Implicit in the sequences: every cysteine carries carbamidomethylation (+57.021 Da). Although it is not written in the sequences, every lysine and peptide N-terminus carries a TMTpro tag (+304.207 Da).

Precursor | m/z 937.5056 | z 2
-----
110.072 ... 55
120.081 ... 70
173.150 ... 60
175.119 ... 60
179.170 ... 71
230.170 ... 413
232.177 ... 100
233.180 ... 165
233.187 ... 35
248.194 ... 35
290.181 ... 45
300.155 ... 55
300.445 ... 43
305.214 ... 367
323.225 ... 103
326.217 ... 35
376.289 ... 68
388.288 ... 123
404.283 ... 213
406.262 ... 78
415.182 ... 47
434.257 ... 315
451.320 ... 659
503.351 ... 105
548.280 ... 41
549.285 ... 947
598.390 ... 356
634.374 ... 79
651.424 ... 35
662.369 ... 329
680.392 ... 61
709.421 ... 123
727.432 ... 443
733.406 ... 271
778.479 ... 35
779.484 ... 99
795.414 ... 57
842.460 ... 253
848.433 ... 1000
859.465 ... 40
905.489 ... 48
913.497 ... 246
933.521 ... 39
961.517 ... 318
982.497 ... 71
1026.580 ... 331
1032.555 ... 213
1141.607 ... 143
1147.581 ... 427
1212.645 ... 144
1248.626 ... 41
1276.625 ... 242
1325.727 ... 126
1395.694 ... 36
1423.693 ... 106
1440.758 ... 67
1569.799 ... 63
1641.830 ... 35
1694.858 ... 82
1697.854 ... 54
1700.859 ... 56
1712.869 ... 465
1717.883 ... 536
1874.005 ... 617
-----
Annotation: {"451.320": "y1+", "598.390": "y2+", "727.432": "y3+", "842.460": "y4+", "913.497": "y5+", "1026.580": "y6+", "1141.607": "y7+", "1212.645": "y8+", "1325.727": "y9+", "1440.758": "y10+", "434.257": "b1+", "549.285": "b2+", "662.369": "b3+", "733.406": "b4+", "848.433": "b5+", "961.517": "b6+", "1032.555": "b7+", "1147.581": "b8+", "1276.625": "b9+", "1423.693": "b10+", "709.421": "y3-H2O+", "406.262": "a1+", "634.374": "a3+", "933.521": "a6+", "1248.626": "a9+", "1395.694": "a10+", "1874.005": "prec+", "300.155": "int. DIA", "415.182": "int. DIAN[Deamidated]", "120.081": "immonium F", "305.214": "tag ion"}
Suggested sequence: EDIAN[Deamidated]LADEFK
Match probability: 0.99
Theoretical neutral mass: 1872.9966 Da; Share of listed intensity explained: 71%; Bond coverage: 10 of 10; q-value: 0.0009; Protein: Aconitate hydratase, mitochondrial (ACO2, Q99798); Protein positions: 313-323; Neutral mass: 1872.997 Da; Order not fixed by the main ion series: none

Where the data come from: The sample under study is from Homo sapiens. Digestion of the proteins employed trypsin. Run on Q Exactive HF-X. Multiply charged fragments may be listed at their singly charged m/z, since the data were charge-deconvoluted.